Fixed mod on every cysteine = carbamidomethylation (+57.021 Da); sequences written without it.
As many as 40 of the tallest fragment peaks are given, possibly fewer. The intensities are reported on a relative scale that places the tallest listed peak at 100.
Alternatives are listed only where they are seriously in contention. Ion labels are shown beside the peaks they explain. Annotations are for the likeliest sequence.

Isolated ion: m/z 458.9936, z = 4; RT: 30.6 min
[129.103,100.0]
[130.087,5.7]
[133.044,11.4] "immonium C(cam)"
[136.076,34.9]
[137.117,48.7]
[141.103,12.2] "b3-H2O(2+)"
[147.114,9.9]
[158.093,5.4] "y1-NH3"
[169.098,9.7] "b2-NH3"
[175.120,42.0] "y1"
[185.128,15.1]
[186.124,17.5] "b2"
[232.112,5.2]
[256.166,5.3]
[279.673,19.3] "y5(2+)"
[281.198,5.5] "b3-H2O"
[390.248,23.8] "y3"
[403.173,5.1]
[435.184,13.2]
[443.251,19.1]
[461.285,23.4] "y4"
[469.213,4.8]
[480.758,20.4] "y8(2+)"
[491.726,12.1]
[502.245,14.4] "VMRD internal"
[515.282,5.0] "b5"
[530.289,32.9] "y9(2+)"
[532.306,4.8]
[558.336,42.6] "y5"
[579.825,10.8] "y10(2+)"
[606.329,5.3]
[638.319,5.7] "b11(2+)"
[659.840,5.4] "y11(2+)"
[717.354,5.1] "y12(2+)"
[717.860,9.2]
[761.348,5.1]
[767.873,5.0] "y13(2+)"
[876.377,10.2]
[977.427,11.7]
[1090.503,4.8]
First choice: GKLTDCVVMRDPASKR
Match confidence: confident
Modifications: only the fixed ones | Elemental formula: C75H133N25O24S2 | Error: +3.1 ppm | Intensity explained: 49% | Bond coverage: 11 of 15 | Protein's organism: Homo sapiens

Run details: Origin (species): Homo sapiens. The sample: material: cultured colon cancer cells; method: Q Exactive LC-MS/MS. Acquired with HCD fragmentation.